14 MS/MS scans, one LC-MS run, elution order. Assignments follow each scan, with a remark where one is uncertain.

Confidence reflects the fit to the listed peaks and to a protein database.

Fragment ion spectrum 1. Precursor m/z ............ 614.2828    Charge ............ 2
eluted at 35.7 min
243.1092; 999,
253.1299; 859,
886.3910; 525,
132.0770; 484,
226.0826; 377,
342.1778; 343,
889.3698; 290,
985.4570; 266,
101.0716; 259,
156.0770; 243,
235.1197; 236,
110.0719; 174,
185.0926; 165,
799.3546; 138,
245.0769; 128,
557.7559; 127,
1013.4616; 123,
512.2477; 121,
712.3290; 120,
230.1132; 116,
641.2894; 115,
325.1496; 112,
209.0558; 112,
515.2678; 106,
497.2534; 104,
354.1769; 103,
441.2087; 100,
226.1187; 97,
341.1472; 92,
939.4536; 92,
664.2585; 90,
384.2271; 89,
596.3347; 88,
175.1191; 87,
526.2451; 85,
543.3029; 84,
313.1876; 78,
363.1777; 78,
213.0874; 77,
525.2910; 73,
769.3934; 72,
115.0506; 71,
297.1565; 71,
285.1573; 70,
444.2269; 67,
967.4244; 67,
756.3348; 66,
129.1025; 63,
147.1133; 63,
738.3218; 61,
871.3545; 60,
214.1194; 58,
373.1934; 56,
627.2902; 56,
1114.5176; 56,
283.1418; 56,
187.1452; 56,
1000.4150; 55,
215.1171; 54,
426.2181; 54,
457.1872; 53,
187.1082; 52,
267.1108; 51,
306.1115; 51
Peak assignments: 101.0716 is imm. Q | 110.0719 is imm. H | 156.0770 is y(1) | 187.1082 is internal-VS | 215.1171 is a(2) | 226.0826 is b(2)-NH3 | 235.1197 is y(2)-H2O | 243.1092 is b(2) | 253.1299 is y(2) | 325.1496 is b(3)-NH3 | 342.1778 is b(3) | 354.1769 is y(3) | 441.2087 is y(4) | 512.2477 is y(5) | 641.2894 is y(6) | 712.3290 is y(7) | 799.3546 is y(8) | 886.3910 is y(9) | 985.4570 is y(10)
Proposed peptide: NQVSSAEASTPH - firm, 99%
Mass error: -1.4 ppm
Backbone bonds with an ion: 10 of 11
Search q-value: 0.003

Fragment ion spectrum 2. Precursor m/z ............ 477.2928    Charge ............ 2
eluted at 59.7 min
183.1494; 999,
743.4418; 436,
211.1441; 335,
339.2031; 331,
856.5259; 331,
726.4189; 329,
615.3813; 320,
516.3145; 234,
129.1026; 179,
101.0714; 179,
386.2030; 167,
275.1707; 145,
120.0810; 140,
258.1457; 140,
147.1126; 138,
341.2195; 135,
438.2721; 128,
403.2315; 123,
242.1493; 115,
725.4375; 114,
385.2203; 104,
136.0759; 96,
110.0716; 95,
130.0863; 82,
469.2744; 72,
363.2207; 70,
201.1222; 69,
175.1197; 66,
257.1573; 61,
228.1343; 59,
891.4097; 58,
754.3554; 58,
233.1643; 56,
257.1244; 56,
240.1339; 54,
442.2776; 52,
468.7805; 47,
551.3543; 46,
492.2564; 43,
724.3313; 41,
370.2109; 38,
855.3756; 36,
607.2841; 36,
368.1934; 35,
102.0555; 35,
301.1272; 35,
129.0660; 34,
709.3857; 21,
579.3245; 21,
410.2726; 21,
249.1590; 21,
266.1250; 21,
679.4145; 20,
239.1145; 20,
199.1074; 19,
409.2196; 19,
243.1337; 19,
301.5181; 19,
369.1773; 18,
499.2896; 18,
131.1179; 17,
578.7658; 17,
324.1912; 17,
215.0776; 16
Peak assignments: 101.0714 is imm. Q | 129.1026 is y(1)-H2O | 130.0863 is y(1)-NH3 | 147.1126 is y(1) | 183.1494 is a(2) | 211.1441 is b(2) | 228.1343 is internal-QV | 242.1493 is internal-LQ | 257.1244 is internal-QQ | 258.1457 is y(2)-NH3 | 275.1707 is y(2) | 339.2031 is b(3) | 341.2195 is internal-LQV | 370.2109 is internal-IQQ | 385.2203 is y(3)-H2O | 386.2030 is y(3)-NH3 | 403.2315 is y(3) | 438.2721 is b(4) | 468.7805 is precursor-NH3 2+ | 469.2744 is internal-QVIQ | 499.2896 is y(4)-NH3 | 516.3145 is y(4) | 551.3543 is b(5) | 615.3813 is y(5) | 679.4145 is b(6) | 726.4189 is y(6)-NH3 | 743.4418 is y(6) | 856.5259 is y(7)
Proposed peptide: PLQVIQQK - firm, 99%
Mass error: +0.5 ppm
Backbone bonds with an ion: 7 of 7
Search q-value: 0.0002

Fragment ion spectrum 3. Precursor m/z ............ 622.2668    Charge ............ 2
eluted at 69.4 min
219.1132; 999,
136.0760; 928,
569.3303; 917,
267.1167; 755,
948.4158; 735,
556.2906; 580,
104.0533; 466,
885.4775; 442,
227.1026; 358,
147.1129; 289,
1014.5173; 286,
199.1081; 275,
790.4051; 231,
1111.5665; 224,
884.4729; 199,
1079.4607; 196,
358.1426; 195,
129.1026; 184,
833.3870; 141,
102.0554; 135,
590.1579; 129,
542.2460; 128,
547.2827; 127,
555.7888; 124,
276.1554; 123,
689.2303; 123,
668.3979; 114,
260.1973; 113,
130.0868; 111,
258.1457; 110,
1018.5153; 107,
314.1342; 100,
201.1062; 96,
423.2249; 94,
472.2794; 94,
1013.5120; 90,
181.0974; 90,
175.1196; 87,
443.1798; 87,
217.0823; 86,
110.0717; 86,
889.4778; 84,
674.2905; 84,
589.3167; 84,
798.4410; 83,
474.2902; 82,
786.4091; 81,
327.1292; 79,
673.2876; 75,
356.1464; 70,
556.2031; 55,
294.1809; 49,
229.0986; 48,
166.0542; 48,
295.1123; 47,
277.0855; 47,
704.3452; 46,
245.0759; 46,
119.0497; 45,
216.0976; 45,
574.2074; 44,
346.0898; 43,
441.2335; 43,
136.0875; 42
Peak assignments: 102.0554 is imm. E | 104.0533 is imm. M | 129.1026 is y(1)-H2O | 130.0868 is y(1)-NH3 | 136.0760 is imm. Y | 147.1129 is y(1) | 260.1973 is y(2) | 267.1167 is a(2) | 295.1123 is b(2) | 346.0898 is internal-DDD | 474.2902 is y(4) | 589.3167 is y(5) | 704.3452 is y(6) | 833.3870 is y(7) | 948.4158 is y(8) | 1079.4607 is y(9)
Proposed peptide: YMDEDDDVIK picked at isotope +1 - firm, 99%
Backbone bonds with an ion: 8 of 9
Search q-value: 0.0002

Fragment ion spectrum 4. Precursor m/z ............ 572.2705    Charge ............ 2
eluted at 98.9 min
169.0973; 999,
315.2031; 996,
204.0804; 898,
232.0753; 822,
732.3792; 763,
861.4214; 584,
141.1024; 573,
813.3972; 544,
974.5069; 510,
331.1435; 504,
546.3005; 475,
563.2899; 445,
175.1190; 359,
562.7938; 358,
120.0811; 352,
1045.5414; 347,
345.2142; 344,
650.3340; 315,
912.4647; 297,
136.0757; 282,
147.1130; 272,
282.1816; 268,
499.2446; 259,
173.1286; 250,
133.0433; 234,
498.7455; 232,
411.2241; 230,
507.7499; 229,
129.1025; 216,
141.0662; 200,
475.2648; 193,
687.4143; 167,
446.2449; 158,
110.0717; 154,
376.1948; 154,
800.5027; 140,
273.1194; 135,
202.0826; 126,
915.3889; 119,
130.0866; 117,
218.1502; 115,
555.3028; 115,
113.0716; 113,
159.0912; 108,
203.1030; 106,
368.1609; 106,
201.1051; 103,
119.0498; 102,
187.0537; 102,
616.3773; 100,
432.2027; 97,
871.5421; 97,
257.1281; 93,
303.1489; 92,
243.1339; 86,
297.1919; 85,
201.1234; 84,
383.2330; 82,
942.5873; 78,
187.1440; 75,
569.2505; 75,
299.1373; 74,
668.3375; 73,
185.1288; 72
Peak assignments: 120.0811 is imm. F | 129.1025 is y(1)-H2O | 130.0866 is y(1)-NH3 | 133.0433 is a(1) | 136.0757 is imm. Y | 147.1130 is y(1) | 201.1234 is y(2)-NH3 | 204.0804 is a(2) | 218.1502 is y(2) | 232.0753 is b(2) | 297.1919 is y(3)-H2O | 303.1489 is a(3) | 315.2031 is y(3) | 331.1435 is b(3) | 368.1609 is internal-YGF | 446.2449 is y(4) | 650.3340 is y(6) | 813.3972 is y(7) | 912.4647 is y(8)
Proposed peptide: C(+57.02)AVYGFMPAK - firm, 99%
Mass error: +1.0 ppm
Backbone bonds with an ion: 7 of 9
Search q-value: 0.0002

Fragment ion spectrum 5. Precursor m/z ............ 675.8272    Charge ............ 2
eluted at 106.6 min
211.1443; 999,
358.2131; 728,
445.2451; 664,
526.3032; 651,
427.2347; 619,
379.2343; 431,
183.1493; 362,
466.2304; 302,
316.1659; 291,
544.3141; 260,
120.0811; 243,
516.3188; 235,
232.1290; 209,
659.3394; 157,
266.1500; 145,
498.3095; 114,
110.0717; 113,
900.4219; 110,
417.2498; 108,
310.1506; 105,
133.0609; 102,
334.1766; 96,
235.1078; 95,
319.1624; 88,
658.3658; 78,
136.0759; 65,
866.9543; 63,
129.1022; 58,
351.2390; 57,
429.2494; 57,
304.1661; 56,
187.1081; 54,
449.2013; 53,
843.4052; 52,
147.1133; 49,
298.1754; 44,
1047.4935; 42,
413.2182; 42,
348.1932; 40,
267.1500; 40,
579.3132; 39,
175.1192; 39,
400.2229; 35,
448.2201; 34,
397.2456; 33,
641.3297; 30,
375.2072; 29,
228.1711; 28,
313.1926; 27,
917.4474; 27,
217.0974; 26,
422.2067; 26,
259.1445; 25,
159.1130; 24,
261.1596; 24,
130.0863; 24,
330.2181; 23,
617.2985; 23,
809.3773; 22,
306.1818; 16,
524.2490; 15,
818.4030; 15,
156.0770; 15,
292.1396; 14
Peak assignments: 110.0717 is imm. H | 120.0811 is imm. F | 129.1022 is a(2) | 130.0863 is y(1)-NH3 | 147.1133 is y(1) | 304.1661 is b(3) | 413.2182 is y(3) | 422.2067 is y(7) 2+ | 524.2490 is y(9) 2+ | 617.2985 is y(5) | 843.4052 is y(7) | 900.4219 is y(8) | 1047.4935 is y(9)
Proposed peptide: GVFFGPEGFHEK - fair, 75%

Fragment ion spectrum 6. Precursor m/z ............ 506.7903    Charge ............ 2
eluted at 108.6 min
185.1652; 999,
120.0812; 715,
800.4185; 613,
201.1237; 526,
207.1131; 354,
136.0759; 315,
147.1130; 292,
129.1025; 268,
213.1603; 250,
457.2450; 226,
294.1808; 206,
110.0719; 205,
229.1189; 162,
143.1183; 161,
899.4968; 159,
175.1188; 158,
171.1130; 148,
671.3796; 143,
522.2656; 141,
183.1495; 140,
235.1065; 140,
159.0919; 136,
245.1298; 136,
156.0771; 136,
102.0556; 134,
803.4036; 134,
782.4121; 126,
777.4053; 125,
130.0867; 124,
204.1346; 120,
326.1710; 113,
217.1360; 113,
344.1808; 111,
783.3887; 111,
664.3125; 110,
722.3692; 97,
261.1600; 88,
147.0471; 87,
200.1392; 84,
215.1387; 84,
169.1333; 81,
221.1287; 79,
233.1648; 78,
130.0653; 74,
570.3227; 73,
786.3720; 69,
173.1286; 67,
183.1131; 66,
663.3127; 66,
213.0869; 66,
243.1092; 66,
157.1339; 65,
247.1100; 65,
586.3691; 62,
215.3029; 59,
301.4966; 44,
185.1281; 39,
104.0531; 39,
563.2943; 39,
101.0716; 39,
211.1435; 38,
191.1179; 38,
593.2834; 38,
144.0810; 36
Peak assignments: 102.0556 is imm. E | 120.0812 is imm. F | 129.1025 is y(1)-H2O | 130.0867 is y(1)-NH3 | 136.0759 is imm. Y | 147.1130 is y(1) | 185.1652 is a(2) | 201.1237 is internal-VE-CO | 213.1603 is b(2) | 215.1387 is internal-TI | 229.1189 is internal-VE | 294.1808 is y(2) | 326.1710 is internal-ETI-H2O | 344.1808 is internal-ETI | 457.2450 is y(3) | 570.3227 is y(4) | 671.3796 is y(5) | 782.4121 is y(6)-H2O | 783.3887 is y(6)-NH3 | 800.4185 is y(6) | 899.4968 is y(7)
Proposed peptide: LVETIYFK - good, 90%
Mass error: +1.9 ppm
Backbone bonds with an ion: 7 of 7
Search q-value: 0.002

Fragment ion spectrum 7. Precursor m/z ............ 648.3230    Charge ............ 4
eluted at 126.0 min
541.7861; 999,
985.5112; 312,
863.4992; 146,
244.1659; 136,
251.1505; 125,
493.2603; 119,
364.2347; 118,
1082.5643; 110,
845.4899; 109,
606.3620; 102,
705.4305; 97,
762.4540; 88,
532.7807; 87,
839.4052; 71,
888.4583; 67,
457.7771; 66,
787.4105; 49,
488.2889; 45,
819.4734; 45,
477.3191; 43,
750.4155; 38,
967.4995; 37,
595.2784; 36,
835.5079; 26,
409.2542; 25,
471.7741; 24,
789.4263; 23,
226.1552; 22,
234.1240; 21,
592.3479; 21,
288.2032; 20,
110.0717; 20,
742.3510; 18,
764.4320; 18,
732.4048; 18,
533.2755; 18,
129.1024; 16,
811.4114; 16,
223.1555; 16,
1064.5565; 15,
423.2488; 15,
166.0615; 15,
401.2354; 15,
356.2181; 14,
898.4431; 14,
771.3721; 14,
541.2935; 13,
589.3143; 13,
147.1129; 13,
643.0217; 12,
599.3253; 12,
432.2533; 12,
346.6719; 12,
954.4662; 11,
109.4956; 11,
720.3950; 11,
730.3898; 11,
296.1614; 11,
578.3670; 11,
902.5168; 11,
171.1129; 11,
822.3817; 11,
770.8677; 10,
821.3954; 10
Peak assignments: 110.0717 is imm. H | 288.2032 is y(2) | 589.3143 is y(4) | 742.3510 is b(6) | 770.8677 is b(15) 2+ | 771.3721 is b(15) 2+ 13C | 789.4263 is y(6) | 902.5168 is y(7)
Proposed peptide: HPNQQHIVATGGQDGM(+15.99)LSIWDIR picked at isotope +1 - fair, 65%

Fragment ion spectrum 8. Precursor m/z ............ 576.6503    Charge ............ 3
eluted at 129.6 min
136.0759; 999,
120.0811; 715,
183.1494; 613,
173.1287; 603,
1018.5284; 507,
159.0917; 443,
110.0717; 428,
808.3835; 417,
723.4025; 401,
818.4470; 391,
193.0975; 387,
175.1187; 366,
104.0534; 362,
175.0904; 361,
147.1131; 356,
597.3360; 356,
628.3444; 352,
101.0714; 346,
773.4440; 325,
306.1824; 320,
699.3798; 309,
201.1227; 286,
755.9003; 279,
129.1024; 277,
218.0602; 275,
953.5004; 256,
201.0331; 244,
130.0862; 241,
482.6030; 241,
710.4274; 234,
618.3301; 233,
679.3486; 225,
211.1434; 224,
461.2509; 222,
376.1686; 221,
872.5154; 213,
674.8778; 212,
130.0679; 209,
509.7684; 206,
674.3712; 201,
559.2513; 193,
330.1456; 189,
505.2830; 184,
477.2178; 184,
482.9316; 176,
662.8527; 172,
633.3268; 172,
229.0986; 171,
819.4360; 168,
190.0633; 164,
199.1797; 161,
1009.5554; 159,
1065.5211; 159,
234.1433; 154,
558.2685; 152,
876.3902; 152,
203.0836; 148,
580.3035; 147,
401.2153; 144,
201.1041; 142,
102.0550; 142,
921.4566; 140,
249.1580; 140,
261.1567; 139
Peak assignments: 101.0714 is imm. Q | 102.0550 is imm. E | 104.0534 is imm. M | 129.1024 is y(1)-H2O | 130.0862 is y(1)-NH3 | 147.1131 is y(1) | 199.1797 is a(2) | 234.1433 is y(2) | 509.7684 is y(9) 2+ | 580.3035 is b(5)-NH3 | 597.3360 is b(5) | 679.3486 is y(6) | 710.4274 is b(6) | 808.3835 is y(7) | 921.4566 is y(8) | 1018.5284 is y(9)
Proposed peptide: LLNQQLPIESQMVSK - firm, 99%
Mass error: +0.2 ppm
Backbone bonds with an ion: 7 of 14
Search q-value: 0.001

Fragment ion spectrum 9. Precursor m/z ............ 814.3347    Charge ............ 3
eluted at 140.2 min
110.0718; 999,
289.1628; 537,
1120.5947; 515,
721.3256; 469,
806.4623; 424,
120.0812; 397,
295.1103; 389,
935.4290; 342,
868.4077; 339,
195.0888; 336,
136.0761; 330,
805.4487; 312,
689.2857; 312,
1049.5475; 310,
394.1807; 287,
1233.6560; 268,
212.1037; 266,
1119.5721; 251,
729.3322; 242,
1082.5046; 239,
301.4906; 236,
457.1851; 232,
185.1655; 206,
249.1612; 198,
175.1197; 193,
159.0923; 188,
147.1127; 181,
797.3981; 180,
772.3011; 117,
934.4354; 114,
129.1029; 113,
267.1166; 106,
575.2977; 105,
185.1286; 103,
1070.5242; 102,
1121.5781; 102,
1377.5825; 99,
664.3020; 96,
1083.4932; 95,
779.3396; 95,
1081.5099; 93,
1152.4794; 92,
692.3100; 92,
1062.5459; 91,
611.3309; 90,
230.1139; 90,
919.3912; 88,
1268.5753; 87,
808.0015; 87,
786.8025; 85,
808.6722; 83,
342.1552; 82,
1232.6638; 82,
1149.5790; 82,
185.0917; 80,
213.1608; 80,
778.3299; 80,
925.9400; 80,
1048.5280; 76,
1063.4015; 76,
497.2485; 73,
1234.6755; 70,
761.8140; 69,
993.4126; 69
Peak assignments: 110.0718 is imm. H | 120.0812 is imm. F | 136.0761 is imm. Y | 159.0923 is imm. W | 175.1197 is y(1) | 185.0917 is internal-SP | 195.0888 is b(2) | 289.1628 is y(2) | 342.1552 is b(3) | 457.1851 is b(4) | 664.3020 is y(5) | 689.2857 is y(11) 2+ | 721.3256 is y(6) | 772.3011 is b(6) | 786.8025 is b(13) 2+ | 808.0015 is precursor-H2O 3+ | 868.4077 is y(7) | 919.3912 is b(7) | 1377.5825 is y(11)
Proposed peptide: HGFDEWFGSPN(+0.98)C(+57.02)HFGPYDNR picked at isotope +1 - good, 90%
Backbone bonds with an ion: 11 of 19

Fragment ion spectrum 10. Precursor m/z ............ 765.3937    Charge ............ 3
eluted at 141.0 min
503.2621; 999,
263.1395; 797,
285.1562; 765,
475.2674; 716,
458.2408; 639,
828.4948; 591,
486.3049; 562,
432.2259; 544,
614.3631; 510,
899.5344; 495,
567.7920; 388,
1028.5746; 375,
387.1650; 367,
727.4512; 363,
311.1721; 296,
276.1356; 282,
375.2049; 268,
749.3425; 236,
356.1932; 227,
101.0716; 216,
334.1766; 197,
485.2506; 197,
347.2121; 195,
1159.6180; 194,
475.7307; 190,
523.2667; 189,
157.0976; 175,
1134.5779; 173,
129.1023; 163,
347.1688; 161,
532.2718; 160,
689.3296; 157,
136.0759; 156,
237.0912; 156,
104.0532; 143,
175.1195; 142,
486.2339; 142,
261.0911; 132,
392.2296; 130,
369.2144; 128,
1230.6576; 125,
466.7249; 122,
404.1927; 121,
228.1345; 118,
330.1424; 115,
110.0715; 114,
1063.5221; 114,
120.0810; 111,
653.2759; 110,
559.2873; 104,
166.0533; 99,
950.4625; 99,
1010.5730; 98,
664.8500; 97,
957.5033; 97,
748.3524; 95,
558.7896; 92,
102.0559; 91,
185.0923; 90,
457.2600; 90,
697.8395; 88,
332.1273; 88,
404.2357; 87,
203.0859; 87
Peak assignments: 101.0716 is a(1) | 102.0559 is imm. E | 104.0532 is imm. M | 110.0715 is imm. H | 157.0976 is internal-PS-CO | 175.1195 is y(1) | 185.0923 is internal-PS | 203.0859 is internal-AM | 261.0911 is internal-ME | 332.1273 is internal-AME | 369.2144 is internal-PSIA | 466.7249 is b(8)-H2O 2+ | 475.7307 is b(8) 2+ | 486.3049 is y(4) | 523.2667 is b(9)-H2O 2+ | 532.2718 is b(9) 2+ | 558.7896 is b(10)-H2O 2+ | 559.2873 is b(10)-H2O 2+ 13C | 567.7920 is b(10) 2+ | 614.3631 is y(5) | 653.2759 is b(5) | 689.3296 is b(12)-NH3 2+ | 697.8395 is b(12) 2+ | 727.4512 is y(6) | 748.3524 is b(6)-H2O | 749.3425 is b(6)-NH3 | 828.4948 is y(7) | 899.5344 is y(8) | 950.4625 is b(8) | 1010.5730 is y(9)-H2O | 1028.5746 is y(9) | 1134.5779 is b(10) | 1159.6180 is y(10) | 1230.6576 is y(11)
Proposed peptide: QC(+57.02)VHQIPSIAMEATIQPITR picked at isotope +1 - good, 90%
Backbone bonds with an ion: 11 of 19
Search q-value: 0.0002

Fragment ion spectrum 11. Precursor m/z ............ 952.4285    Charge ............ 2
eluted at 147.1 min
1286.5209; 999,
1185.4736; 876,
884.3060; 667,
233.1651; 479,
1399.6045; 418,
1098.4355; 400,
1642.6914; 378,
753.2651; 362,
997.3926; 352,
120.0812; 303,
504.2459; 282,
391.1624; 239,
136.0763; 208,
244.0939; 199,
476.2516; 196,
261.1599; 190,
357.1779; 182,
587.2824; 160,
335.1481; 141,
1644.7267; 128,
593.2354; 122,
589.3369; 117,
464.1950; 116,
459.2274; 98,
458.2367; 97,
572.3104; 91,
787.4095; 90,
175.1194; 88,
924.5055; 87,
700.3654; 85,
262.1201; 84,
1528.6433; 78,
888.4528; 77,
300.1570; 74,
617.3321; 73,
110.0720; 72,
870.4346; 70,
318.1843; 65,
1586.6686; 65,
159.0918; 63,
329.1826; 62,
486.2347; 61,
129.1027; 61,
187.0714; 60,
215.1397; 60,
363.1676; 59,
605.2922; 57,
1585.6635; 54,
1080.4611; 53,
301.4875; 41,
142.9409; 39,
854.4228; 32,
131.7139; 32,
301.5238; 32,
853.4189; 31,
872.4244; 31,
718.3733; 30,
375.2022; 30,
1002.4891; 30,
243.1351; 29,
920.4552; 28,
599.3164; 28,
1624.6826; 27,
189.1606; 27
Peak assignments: 120.0812 is imm. F | 175.1194 is y(1) | 187.0714 is internal-GE | 215.1397 is internal-LT | 233.1651 is a(2) | 243.1351 is internal-EL | 244.0939 is internal-GGE | 261.1599 is b(2) | 262.1201 is internal-FGG | 300.1570 is internal-GEL | 318.1843 is b(3) | 335.1481 is y(2) | 357.1779 is internal-GGEL | 375.2022 is b(4) | 391.1624 is internal-FGGE | 464.1950 is y(3) | 476.2516 is a(5) | 486.2347 is b(5)-H2O | 504.2459 is b(5) | 589.3369 is a(6) | 593.2354 is y(4) | 599.3164 is b(6)-H2O | 617.3321 is b(6) | 700.3654 is b(7)-H2O | 718.3733 is b(7) | 753.2651 is y(5) | 884.3060 is y(6) | 888.4528 is b(9)-H2O | 997.3926 is y(7) | 1098.4355 is y(8) | 1185.4736 is y(9) | 1286.5209 is y(10) | 1399.6045 is y(11) | 1528.6433 is y(12) | 1585.6635 is y(13) | 1586.6686 is y(13) 13C | 1624.6826 is y(14)-H2O | 1642.6914 is y(14)
Proposed peptide: IFGGELTSTIMC(+57.02)EEC(+57.02)R picked at isotope +1 - firm, 99%
Backbone bonds with an ion: 14 of 15
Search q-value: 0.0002

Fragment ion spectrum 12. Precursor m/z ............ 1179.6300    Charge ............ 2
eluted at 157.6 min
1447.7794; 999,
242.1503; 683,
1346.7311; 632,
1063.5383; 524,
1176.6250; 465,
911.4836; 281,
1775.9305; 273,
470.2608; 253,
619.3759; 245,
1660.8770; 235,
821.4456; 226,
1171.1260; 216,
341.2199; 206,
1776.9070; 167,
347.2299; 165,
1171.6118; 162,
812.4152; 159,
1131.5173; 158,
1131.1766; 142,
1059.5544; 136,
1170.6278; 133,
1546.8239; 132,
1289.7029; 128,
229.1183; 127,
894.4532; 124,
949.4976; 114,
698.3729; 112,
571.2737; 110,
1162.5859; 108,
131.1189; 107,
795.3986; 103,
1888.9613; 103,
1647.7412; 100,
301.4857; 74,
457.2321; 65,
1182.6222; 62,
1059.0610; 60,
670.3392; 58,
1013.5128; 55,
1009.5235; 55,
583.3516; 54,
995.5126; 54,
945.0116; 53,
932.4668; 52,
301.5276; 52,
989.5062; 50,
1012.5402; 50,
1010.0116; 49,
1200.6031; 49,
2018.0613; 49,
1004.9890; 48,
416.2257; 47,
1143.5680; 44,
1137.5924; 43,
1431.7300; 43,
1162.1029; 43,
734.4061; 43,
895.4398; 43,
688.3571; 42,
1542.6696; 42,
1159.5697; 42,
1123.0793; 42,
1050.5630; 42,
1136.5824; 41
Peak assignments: 229.1183 is internal-VE | 242.1503 is b(2) | 341.2199 is b(3) | 347.2299 is y(3) | 457.2321 is internal-VELD | 470.2608 is b(4) | 583.3516 is b(5) | 619.3759 is y(5) | 698.3729 is b(6) | 734.4061 is y(6) | 795.3986 is b(7)-NH3 | 812.4152 is b(7) | 821.4456 is y(7) | 894.4532 is b(8)-NH3 | 911.4836 is b(8) | 932.4668 is y(8)-NH3 | 945.0116 is y(17) 2+ | 949.4976 is y(8) | 995.5126 is b(9)-NH3 | 1009.5235 is y(18) 2+ | 1012.5402 is b(9) | 1050.5630 is y(19)-NH3 2+ | 1059.0610 is y(19) 2+ | 1059.5544 is y(19) 2+ 13C | 1063.5383 is y(9) | 1123.0793 is y(20) 2+ | 1170.6278 is precursor-H2O 2+ | 1171.1260 is precursor-NH3 2+ | 1176.6250 is y(10) | 1182.6222 is b(11) | 1289.7029 is y(11) | 1346.7311 is y(12) | 1447.7794 is y(13) | 1546.8239 is y(14) | 1660.8770 is y(15) | 1775.9305 is y(16) | 2018.0613 is y(18)
Proposed peptide: LQVELDNVTGLLNQSDSK(+57.02)SIK - fair, 75%

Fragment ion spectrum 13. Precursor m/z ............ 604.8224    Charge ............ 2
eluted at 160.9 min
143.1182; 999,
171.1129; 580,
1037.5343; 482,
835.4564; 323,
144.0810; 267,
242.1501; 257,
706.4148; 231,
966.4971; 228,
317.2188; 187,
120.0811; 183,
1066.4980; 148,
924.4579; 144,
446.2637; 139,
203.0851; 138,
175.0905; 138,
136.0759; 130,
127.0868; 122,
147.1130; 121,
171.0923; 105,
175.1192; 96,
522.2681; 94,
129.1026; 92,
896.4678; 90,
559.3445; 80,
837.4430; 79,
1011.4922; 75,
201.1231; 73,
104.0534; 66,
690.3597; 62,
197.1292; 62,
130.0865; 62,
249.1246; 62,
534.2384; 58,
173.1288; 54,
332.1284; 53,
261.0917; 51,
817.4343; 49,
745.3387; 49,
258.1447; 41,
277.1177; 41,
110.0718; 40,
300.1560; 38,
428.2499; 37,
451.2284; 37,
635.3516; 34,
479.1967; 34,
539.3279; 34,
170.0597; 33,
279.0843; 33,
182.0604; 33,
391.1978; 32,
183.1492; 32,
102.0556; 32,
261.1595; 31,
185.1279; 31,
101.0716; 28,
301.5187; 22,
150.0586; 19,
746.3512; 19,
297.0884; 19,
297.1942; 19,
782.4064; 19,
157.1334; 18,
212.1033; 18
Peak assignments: 102.0556 is imm. E | 104.0534 is imm. M | 120.0811 is imm. F | 129.1026 is y(1)-H2O | 130.0865 is y(1)-NH3 | 143.1182 is a(2) | 147.1130 is y(1) | 171.1129 is b(2) | 175.0905 is internal-AM-CO | 203.0851 is internal-AM | 242.1501 is b(3) | 249.1246 is internal-EF-CO | 261.0917 is internal-ME | 261.1595 is internal-FL | 277.1177 is internal-EF | 300.1560 is internal-LEG | 317.2188 is y(3) | 332.1284 is internal-AME | 428.2499 is y(4)-H2O | 446.2637 is y(4) | 479.1967 is internal-AMEF | 559.3445 is y(5) | 706.4148 is y(6) | 835.4564 is y(7) | 966.4971 is y(8) | 1037.5343 is y(9)
Proposed peptide: AVAMEFLEGLK picked at isotope +1 - firm, 99%
Backbone bonds with an ion: 8 of 10
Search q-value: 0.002

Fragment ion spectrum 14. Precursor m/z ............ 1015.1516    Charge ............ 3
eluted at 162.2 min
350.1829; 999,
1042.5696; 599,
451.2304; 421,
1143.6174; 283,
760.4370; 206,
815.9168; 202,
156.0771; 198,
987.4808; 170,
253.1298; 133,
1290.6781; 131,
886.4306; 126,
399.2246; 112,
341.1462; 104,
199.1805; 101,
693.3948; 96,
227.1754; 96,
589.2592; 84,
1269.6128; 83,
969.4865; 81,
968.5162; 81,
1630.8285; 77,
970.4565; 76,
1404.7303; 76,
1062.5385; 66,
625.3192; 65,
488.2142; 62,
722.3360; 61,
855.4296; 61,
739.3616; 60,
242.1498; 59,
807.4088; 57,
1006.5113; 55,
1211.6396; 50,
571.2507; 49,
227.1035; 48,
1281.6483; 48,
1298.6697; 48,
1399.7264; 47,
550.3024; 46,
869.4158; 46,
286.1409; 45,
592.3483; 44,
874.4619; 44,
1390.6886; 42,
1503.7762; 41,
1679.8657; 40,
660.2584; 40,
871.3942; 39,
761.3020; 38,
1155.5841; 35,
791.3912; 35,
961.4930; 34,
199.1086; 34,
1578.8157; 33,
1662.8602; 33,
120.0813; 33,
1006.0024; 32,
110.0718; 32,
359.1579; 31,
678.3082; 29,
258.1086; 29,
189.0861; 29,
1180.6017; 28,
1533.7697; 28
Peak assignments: 110.0718 is imm. H | 120.0813 is imm. F | 189.0861 is b(2) | 258.1086 is b(3)-H2O | 359.1579 is b(4)-H2O | 855.4296 is y(7) | 968.5162 is y(8) | 1211.6396 is y(11) | 1281.6483 is y(12)-NH3 | 1298.6697 is y(12) | 1399.7264 is y(13)
Proposed peptide: STSTSSGNM(+15.99)EIQGFSLTSGSVLSDVHELR picked at isotope +1 - tentative, 60%

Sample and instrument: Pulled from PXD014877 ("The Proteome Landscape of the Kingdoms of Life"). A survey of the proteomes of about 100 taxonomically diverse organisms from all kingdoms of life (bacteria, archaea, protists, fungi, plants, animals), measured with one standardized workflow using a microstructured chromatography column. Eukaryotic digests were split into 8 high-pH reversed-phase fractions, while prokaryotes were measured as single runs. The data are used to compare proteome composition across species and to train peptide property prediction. Digestion of the proteins employed trypsin. The instrument in this experiment was Q Exactive; ions were fragmented by HCD.